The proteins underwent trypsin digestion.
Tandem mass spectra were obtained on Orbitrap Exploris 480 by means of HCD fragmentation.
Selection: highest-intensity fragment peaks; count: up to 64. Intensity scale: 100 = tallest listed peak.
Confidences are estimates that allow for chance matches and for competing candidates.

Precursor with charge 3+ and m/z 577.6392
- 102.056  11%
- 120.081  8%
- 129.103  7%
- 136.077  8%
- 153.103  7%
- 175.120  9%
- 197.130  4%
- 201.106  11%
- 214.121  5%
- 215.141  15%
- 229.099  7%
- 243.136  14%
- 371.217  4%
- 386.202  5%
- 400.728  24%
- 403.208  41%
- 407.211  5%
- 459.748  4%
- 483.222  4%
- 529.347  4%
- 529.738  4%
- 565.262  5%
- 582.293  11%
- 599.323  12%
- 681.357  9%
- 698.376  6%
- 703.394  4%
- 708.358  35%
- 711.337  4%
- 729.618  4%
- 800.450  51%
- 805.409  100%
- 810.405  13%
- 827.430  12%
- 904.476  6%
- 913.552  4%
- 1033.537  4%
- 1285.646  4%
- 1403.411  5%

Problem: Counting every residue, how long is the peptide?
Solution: It has 16 residues.

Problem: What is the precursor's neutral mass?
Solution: From (m/z − 1.00728) × 3 we get 1729.896 Da.

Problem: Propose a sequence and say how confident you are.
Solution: {"VNNTGLVEVPMGITMR": "99%"}

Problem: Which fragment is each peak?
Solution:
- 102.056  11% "imm(E)"
- 120.081  8% "none"
- 129.103  7% "none"
- 136.077  8% "none"
- 153.103  7% "none"
- 175.120  9% "y1"
- 197.130  4% "int. VP"
- 201.106  11% "none"
- 214.121  5% "b2"
- 215.141  15% "int. IT"
- 229.099  7% "none"
- 243.136  14% "none"
- 371.217  4% "none"
- 386.202  5% "int. NTGL"
- 400.728  24% "none"
- 403.208  41% "y7++"
- 407.211  5% "y3"
- 459.748  4% "none"
- 483.222  4% "none"
- 529.347  4% "none"
- 529.738  4% "none"
- 565.262  5% "none"
- 582.293  11% "b6-NH3"
- 599.323  12% "b6"
- 681.357  9% "b7-NH3"
- 698.376  6% "b7"
- 703.394  4% "none"
- 708.358  35% "y6"
- 711.337  4% "none"
- 729.618  4% "none"
- 800.450  51% "none"
- 805.409  100% "y7"
- 810.405  13% "b8-NH3"
- 827.430  12% "b8"
- 904.476  6% "y8"
- 913.552  4% "none"
- 1033.537  4% "y9"
- 1285.646  4% "y12-NH3"
- 1403.411  5% "none"

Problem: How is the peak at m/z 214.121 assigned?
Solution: You are looking at b2 at m/z 214.121, which corresponds to the first 2 residues (VN), charge 1+.

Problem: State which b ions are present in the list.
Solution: b2, b6, b7 and b8.